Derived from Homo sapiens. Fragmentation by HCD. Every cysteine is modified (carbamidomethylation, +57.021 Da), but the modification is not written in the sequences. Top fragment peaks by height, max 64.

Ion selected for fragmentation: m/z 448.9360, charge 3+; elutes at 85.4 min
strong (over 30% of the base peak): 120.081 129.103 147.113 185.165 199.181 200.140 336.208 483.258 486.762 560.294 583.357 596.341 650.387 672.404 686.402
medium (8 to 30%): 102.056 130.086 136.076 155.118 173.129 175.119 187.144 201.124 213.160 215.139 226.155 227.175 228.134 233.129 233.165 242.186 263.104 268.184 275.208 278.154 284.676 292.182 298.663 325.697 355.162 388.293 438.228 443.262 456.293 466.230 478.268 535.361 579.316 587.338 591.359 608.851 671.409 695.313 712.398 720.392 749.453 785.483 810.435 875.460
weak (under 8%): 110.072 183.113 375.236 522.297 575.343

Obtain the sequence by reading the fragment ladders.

The precursor sits at m/z 448.9360 with charge 3+, so the neutral mass is 1343.786 Da.

The y ions, taken from the C-terminus, build up from water plus a proton (19.018):
y1 147.113: +128.095 = K
y2 275.208: +128.095 = K
y3 388.293: +113.085 = L/I
y4 535.361: +147.068 = F
y5 650.387: +115.026 = D
y6 749.453: +99.066 = V
The whole peptide (MH+) lies 595.34 above the last y ion, matching residues left unassigned

The b ions, taken from the N-terminus, build up from a proton (1.007):
b2 226.155: +225.148 = a gap that could be K + P
b4 483.258: +257.103 = a gap that could be A + W, or C(+57.02) + P, or E + Q
b5 596.341: +113.083 = L/I
b7 810.435: +214.094 = a gap that could be D + V

That gives [225.148 Da][257.103 Da]LVDFLKK; these steps do not settle the rest. L is written for L/I.

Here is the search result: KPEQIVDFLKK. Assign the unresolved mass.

KP accounts for the 225.148 gap (calc. 225.148).
EQ accounts for the 257.103 gap (calc. 257.101).
The whole peptide comes to 1343.781 Da, against 1343.786 measured.

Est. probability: 0.99
Peak labels: 147.113 y1, 275.208 y2, 388.293 y3, 535.361 y4, 268.184 y4^2, 650.387 y5, 325.697 y5^2, 749.453 y6, 375.236 y6^2, 608.851 y10^2, 226.155 b2, 483.258 b4, 596.341 b5, 810.435 b7, 129.103 y1-H2O, 130.086 y1-NH3, 466.230 b4-NH3, 233.129 b4-H2O^2, 579.316 b5-NH3, 443.262 precursor-NH3^3, 355.162 int. PEQ, 102.056 imm E, 120.081 imm F